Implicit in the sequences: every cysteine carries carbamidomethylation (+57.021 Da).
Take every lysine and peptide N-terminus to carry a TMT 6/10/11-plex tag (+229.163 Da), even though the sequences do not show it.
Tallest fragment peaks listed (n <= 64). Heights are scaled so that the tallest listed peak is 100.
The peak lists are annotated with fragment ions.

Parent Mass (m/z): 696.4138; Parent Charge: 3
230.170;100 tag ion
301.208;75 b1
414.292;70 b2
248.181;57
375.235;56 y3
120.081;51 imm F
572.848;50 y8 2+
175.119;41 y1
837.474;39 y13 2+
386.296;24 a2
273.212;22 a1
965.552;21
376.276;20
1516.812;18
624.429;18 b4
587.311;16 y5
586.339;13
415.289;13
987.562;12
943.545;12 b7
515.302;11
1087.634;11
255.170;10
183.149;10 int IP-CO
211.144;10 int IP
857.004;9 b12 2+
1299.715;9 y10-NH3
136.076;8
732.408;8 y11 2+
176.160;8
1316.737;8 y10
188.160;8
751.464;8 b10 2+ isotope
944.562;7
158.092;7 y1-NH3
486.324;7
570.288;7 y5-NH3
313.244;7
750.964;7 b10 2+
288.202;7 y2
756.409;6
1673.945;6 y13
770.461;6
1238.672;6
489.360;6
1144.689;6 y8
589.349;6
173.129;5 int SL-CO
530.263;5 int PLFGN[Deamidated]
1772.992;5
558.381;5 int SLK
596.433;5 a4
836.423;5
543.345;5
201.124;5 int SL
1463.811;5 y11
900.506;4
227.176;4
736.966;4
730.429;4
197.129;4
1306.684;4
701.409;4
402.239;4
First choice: AIPLFGN[Deamidated]SLKPDSLR (prob. 0.99)
Molecular formula: C90[13C]8H161N21[15N]2O26 | Calculated mass: 2086.2192 Da | Mass error: +0.2 ppm | Bonds covered: 9 of 14 | Organism: Homo sapiens

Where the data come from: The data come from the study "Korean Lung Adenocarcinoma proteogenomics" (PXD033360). The analysed material came from Homo sapiens. Recorded for this sample: material: lung tissue; clinical group: never-smoker lung adenocarcinoma without EGFR or ALK alteration; extract: tryptic peptides, high-pH reversed-phase fraction, global proteome; fraction: 23. Digested with trypsin. The measurements used Q Exactive as the mass spectrometer and HCD for fragmentation.